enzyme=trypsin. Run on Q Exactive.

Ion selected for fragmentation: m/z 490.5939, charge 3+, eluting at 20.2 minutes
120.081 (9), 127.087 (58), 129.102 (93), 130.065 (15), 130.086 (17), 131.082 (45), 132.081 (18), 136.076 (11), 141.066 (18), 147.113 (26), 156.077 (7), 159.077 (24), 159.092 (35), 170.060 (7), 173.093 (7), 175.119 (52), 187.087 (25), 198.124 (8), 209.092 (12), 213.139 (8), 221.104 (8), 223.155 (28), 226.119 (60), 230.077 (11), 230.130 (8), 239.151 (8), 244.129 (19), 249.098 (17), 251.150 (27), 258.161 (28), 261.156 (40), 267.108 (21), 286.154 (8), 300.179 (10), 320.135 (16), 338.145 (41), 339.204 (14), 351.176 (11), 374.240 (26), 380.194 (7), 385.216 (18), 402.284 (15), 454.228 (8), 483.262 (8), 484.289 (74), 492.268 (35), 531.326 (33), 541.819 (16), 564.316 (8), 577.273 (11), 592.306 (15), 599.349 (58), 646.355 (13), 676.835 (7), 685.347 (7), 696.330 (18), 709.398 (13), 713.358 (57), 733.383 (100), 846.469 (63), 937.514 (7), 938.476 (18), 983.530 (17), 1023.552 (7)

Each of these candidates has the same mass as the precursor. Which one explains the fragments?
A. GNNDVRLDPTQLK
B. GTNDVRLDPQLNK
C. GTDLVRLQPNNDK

Answer: B

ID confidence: 99%
Marked peaks:
y1-H2O 129.102
y1-NH3 130.086
y2++ 131.082
b2-H2O 141.066
y1 147.113
b2 159.077
y2-NH3 244.129
y2 261.156
y5++ 300.179
y3 374.240
y4-H2O 484.289
y9++ 541.819
y5 599.349